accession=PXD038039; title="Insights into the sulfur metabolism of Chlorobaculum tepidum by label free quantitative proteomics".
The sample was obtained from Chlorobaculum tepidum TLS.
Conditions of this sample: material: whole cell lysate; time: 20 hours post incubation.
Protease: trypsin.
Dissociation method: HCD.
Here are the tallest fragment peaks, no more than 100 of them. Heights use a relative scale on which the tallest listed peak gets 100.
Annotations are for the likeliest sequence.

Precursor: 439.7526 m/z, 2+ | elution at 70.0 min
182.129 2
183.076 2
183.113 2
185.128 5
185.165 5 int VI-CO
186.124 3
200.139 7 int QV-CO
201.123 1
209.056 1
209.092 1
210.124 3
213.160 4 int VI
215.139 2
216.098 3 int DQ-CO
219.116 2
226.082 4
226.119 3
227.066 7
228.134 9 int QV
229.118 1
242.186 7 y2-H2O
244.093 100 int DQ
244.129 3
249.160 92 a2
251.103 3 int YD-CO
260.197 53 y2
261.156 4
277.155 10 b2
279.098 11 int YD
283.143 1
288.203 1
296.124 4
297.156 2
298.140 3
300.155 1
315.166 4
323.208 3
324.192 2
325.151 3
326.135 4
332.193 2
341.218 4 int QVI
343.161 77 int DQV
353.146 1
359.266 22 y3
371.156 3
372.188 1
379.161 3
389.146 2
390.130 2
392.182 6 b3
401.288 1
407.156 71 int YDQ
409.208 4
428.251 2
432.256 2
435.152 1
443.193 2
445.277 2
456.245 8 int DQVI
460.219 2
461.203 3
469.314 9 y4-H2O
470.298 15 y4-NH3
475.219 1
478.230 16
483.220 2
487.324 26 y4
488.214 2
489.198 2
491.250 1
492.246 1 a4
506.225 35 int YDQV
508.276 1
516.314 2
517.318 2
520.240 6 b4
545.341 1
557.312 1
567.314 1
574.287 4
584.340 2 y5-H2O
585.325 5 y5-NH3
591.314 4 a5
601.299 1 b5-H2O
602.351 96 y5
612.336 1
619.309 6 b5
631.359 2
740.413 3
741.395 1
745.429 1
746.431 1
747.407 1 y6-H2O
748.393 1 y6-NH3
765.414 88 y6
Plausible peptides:
1. LYDQVIK - near certain
Elemental formula: C41H67N9O12; Calculated monoisotopic mass: 877.4909 Da; Mass error: -0.3 ppm; Explained intensity: 84%; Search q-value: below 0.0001; From protein: Uncharacterized protein (CT1812, Q8KBH5); Protein positions: 213-219; Species: Chlorobaculum tepidum; Neutral mass: 877.491 Da; Residues the ladder does not order: I6-K7